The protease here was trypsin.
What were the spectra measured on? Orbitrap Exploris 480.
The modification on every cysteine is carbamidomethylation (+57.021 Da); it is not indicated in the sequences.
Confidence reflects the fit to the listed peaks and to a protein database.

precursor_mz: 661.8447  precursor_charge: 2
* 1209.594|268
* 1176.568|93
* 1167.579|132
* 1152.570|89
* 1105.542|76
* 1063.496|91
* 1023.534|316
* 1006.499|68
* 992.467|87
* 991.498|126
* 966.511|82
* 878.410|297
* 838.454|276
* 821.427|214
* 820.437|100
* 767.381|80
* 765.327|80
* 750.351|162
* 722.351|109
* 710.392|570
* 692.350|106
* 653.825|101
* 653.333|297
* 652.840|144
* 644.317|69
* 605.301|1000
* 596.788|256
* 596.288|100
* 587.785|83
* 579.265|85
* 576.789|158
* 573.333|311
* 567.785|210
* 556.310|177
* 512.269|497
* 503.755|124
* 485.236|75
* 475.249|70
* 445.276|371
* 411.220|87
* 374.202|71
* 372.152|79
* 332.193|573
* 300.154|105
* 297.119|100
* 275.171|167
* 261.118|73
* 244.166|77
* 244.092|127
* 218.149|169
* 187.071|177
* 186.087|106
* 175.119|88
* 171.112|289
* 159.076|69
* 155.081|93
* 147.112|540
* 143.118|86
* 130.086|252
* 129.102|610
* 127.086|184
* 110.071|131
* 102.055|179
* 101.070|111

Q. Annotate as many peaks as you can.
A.
mz,ion
101.070,immonium Q
102.055,immonium E
110.071,immonium H
129.102,y1-H2O
130.086,y1-NH3
143.118,a2
147.112,y1
159.076,int. GE-CO
171.112,b2
186.087,int. GQ
187.071,int. GE
218.149,y2
244.092,int. GEG
275.171,y3
300.154,b3
332.193,y4
372.152,int. GEGQ
411.220,y8-NH3²⁺
445.276,y5
475.249,y9-NH3²⁺
485.236,b5
503.755,y10-NH3²⁺
512.269,y10²⁺
556.310,y6-NH3
567.785,y11-H2O²⁺
573.333,y6
576.789,y11²⁺
596.788,y12-NH3²⁺
605.301,y12²⁺
652.840,p-H2O²⁺
653.333,p-NH3²⁺
710.392,y7
722.351,a7
750.351,b7
821.427,y8-NH3
838.454,y8
878.410,b8
966.511,y9
991.498,b9
1006.499,y10-NH3
1023.534,y10
1105.542,b11
1152.570,y11
1176.568,b12
1209.594,y12

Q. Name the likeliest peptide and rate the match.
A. IGEGQQHQLGGAK - 0.99